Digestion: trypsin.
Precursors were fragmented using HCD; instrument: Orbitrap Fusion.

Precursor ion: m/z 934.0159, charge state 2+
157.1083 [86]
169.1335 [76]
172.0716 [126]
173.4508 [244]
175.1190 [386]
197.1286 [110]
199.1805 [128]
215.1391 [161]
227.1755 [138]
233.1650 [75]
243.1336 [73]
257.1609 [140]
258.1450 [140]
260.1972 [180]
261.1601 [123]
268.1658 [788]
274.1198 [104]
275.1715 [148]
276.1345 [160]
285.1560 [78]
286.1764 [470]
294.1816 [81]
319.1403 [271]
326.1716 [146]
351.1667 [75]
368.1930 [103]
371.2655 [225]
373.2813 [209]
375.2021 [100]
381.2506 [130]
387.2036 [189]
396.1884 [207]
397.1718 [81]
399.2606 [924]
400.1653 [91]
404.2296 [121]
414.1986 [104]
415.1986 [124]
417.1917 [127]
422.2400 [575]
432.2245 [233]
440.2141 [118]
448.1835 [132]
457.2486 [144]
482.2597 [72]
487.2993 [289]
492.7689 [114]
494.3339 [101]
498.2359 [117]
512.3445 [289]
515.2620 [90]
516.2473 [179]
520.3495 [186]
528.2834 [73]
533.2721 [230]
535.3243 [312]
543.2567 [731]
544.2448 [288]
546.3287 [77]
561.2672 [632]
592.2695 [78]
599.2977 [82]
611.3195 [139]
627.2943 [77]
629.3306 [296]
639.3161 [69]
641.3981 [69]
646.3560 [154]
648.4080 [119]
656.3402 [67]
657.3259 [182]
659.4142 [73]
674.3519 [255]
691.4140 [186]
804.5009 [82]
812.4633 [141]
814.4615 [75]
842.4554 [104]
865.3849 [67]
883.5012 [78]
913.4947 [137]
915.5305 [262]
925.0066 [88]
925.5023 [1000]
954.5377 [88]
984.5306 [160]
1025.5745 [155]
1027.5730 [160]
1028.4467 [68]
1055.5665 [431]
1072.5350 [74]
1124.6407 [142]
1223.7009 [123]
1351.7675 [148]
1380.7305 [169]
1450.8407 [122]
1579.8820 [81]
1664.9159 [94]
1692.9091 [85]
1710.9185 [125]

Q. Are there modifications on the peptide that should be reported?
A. No modifications to list.

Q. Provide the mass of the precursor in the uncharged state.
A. (m/z − 1.00728) × 2 = 1866.017 Da.

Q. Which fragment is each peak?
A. 175.1190: y1, 487.2993: y4, 812.4633: y7, 883.5012: y8, 954.5377: y9, 1025.5745: y10, 1124.6407: y11, 1223.7009: y12, 1351.7675: y14, 1450.8407: y15, 1579.8820: y16, 1710.9185: y17, 417.1917: b3, 842.4554: b8, 913.4947: b9, 457.2486: b9(2+), 984.5306: b10, 492.7689: b10(2+), 1055.5665: b11, 528.2834: b11(2+), 1380.7305: b14, 1692.9091: b17, 157.1083: y1-18, 257.1609: y2-17, 400.1653: b3-17, 627.2943: b6-17, 814.4615: a8, 1027.5730: a11, 1664.9159: a17, 925.0066: precursor-18(2+), 925.5023: precursor-17(2+), 268.1658: APV internal, 326.1716: PVE internal, 440.2141: PVEN internal

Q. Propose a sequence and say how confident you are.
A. RMEVGAVVAAAPVENVVR
Match probability: 99%

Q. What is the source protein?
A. Phosphoribosylformylglycinamidine synthase (purL, D5RA32), residues 423 to 440.

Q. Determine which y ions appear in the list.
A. y1, y4, y7, y8, y9, y10, y11, y12, y14, y15, y16 and y17.

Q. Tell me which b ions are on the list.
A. b3, b8, b9, b10, b11, b14 and b17.

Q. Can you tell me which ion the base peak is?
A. m/z 925.5023 is due to precursor-17(2+), that is, the whole peptide after loss of ammonia.